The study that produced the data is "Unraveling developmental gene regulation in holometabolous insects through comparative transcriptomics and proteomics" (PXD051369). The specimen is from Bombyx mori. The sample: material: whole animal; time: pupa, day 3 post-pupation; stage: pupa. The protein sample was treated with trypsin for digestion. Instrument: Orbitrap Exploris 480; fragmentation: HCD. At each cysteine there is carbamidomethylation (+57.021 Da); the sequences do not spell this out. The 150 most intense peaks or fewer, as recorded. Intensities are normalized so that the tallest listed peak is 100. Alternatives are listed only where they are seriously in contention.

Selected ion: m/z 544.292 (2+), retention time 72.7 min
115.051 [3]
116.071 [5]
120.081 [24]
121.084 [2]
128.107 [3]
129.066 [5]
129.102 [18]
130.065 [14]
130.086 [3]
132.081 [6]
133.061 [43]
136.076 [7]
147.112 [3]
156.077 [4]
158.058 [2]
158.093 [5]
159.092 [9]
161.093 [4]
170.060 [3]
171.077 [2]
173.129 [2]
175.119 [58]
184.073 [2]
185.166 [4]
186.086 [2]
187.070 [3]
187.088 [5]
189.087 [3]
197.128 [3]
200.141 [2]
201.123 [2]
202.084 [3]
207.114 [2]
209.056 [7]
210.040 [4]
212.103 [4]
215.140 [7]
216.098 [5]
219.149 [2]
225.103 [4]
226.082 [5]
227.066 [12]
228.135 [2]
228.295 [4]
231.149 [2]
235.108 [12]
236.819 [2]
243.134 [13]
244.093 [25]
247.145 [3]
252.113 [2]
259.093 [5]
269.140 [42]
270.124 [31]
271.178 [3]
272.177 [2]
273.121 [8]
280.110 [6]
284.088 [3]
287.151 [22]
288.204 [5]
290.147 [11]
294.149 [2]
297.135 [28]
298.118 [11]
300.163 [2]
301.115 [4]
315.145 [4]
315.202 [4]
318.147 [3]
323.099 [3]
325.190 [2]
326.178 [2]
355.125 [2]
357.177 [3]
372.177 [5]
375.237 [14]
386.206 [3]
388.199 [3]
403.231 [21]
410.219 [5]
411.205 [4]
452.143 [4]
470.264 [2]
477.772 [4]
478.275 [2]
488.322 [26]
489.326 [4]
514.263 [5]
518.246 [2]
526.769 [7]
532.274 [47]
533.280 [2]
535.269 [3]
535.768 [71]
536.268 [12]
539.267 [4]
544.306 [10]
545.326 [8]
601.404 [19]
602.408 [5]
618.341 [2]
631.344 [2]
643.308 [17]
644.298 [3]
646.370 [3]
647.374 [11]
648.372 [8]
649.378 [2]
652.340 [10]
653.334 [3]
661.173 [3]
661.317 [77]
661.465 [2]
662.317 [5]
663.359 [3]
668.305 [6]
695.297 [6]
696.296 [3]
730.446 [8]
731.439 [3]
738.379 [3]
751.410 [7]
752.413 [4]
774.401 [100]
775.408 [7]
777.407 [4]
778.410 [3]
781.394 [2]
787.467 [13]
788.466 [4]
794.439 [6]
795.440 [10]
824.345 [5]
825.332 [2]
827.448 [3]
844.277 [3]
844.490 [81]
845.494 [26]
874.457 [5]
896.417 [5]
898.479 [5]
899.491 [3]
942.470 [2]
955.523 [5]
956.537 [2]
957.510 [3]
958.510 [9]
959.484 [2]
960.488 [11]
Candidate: DQGGEILSLR - 0.99
Mods: none
Matched intensity: 25%
Bond coverage: 8 of 9
Measured neutral mass: 1086.569 Da
Residues whose order the peaks leave open: D1-Q2
What each peak is: 175.119 y1, 288.204 y2, 375.237 y3, 488.322 y4, 601.404 y5, 730.446 y6, 787.467 y7, 844.490 y8, 244.093 b2, 301.115 b3, 158.093 y1-NH3, 271.178 y2-NH3, 955.523 y9-NH3, 477.772 y9-H2O^2, 226.082 b2-H2O, 227.066 b2-NH3, 284.088 b3-NH3, 216.098 a2, 273.121 a3, 357.177 internal-GGEI, 478.275 y9-H2O^2 iso1, 489.326 y4 iso1, 602.408 y5 iso1, 788.466 y7 iso1, 845.494 y8 iso1
Probable co-eluting peptide: QWLEEIDR, 2+, precursor 544.77. Ions: 290.147 y2, 315.145 b2, 403.231 y3, 532.274 y4, 661.317 y5, 774.401 y6